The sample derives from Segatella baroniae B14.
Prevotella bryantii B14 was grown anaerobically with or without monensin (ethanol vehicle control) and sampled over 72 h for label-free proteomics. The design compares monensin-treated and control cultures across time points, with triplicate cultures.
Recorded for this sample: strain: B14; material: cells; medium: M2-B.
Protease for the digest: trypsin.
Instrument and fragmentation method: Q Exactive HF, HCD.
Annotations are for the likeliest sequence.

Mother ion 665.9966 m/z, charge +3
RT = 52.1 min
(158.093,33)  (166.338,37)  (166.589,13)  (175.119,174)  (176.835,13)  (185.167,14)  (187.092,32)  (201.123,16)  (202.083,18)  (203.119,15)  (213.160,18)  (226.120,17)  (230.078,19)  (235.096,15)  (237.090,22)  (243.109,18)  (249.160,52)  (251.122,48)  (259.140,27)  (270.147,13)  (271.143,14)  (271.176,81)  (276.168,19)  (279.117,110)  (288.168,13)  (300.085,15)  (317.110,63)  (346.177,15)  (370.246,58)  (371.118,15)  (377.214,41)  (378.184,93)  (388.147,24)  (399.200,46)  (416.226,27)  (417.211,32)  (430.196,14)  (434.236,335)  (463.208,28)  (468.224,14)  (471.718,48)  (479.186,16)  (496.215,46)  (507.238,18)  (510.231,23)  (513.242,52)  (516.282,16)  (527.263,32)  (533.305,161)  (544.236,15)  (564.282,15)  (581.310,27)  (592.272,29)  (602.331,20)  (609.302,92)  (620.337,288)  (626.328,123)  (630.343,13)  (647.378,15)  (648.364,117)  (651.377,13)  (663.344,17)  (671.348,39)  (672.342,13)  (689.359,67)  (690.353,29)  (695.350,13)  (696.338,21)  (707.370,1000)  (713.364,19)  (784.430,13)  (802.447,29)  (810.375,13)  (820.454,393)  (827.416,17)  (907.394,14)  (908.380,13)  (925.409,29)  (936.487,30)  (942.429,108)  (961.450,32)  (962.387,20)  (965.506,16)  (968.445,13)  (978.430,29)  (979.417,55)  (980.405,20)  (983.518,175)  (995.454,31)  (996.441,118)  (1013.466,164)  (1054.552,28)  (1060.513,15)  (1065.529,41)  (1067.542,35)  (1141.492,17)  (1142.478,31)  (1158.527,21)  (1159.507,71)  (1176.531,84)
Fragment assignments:
m/z 175.119: y1
m/z 276.168: y2
m/z 377.214: y3
m/z 434.236: y4
m/z 533.305: y5
m/z 620.337: y6
m/z 707.370: y7
m/z 820.454: y8
m/z 983.518: y9
m/z 1054.552: y10
m/z 271.143: b3
m/z 399.200: b4
m/z 513.242: b5
m/z 626.328: b6
m/z 713.364: b7
m/z 942.429: b9
m/z 1013.466: b10
m/z 1176.531: b11
m/z 158.093: y1-NH3
m/z 259.140: y2-NH3
m/z 416.226: y4-H2O
m/z 417.211: y4-NH3
m/z 516.282: y5-NH3
m/z 602.331: y6-H2O
m/z 689.359: y7-H2O
m/z 802.447: y8-H2O
m/z 965.506: y9-H2O
m/z 496.215: b5-NH3
m/z 609.302: b6-NH3
m/z 695.350: b7-H2O
m/z 696.338: b7-NH3
m/z 810.375: b8-NH3
m/z 925.409: b9-NH3
m/z 995.454: b10-H2O
m/z 996.441: b10-NH3
m/z 1158.527: b11-H2O
m/z 1159.507: b11-NH3
m/z 201.123: IS internal
m/z 202.083: SN internal
m/z 230.078: ND internal
m/z 243.109: NQ internal
m/z 317.110: SND internal
m/z 388.147: SNDA internal
m/z 430.196: ISND internal
Hits:
- VGNQNISNDAYISSVGTTR, probability 99%
Elemental formula: C82H134N26O32 | Monoisotopic mass: 1994.9657 Da | Error: +1.1 ppm | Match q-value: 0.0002 | Precursor neutral mass: 1994.968 Da | Order not shown by the fragments: V1-N3, N8-D9